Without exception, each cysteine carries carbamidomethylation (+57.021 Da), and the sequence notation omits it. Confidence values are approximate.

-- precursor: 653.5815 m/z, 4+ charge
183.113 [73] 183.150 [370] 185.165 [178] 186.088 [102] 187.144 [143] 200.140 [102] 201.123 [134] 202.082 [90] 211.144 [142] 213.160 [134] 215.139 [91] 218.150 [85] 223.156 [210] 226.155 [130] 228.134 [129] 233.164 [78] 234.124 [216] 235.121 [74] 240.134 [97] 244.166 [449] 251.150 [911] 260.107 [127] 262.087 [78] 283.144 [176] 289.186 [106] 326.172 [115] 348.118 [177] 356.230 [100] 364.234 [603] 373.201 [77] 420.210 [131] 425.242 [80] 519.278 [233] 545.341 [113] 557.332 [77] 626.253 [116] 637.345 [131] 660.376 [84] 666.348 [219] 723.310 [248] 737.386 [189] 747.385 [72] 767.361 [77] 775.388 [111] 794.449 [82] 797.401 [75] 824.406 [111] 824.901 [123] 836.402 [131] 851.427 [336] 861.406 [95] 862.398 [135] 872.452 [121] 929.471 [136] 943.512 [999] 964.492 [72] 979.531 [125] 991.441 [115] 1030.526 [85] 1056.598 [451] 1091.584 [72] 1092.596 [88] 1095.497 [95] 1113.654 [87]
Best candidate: KVQKPISNFACMENINAFTEAAK (fairly confident)
Modified residues: only the fixed ones
Mass error: +1.3 ppm
Intensity explained: 20%
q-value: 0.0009
Source protein: Calponin-homology (CH) domain-containing protein (M513_04591, A0A085NV11)
Protein's organism: Trichuris suis
Assigned peaks:
183.113 [73] [none] 183.150 [370] [none] 185.165 [178] [none] 186.088 [102] [none] 187.144 [143] [none] 200.140 [102] [y2-H2O] 201.123 [134] [y2-NH3] 202.082 [90] [none] 211.144 [142] [b2-NH3] 213.160 [134] [none] 215.139 [91] [none] 218.150 [85] [y2] 223.156 [210] [none] 226.155 [130] [none] 228.134 [129] [none] 233.164 [78] [none] 234.124 [216] [none] 235.121 [74] [none] 240.134 [97] [none] 244.166 [449] [none] 251.150 [911] [none] 260.107 [127] [none] 262.087 [78] [none] 283.144 [176] [none] 289.186 [106] [y3] 326.172 [115] [none] 348.118 [177] [none] 356.230 [100] [b3] 364.234 [603] [none] 373.201 [77] [none] 420.210 [131] [none] 425.242 [80] [none] 519.278 [233] [y5] 545.341 [113] [none] 557.332 [77] [b10++] 626.253 [116] [none] 637.345 [131] [b11++] 660.376 [84] [none] 666.348 [219] [y6] 723.310 [248] [none] 737.386 [189] [y7] 747.385 [72] [none] 767.361 [77] [none] 775.388 [111] [none] 794.449 [82] [none] 797.401 [75] [none] 824.406 [111] [b14++] 824.901 [123] [b14++ M+1] 836.402 [131] [none] 851.427 [336] [y8] 861.406 [95] [none] 862.398 [135] [none] 872.452 [121] [none] 929.471 [136] [none] 943.512 [999] [none] 964.492 [72] [none] 979.531 [125] [none] 991.441 [115] [none] 1030.526 [85] [none] 1056.598 [451] [none] 1091.584 [72] [none] 1092.596 [88] [none] 1095.497 [95] [none] 1113.654 [87] [b10]

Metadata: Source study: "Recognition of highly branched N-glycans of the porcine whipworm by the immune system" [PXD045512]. The material is from Trichuris suis. The proteins had been digested by trypsin. MS/MS acquired on Q Exactive.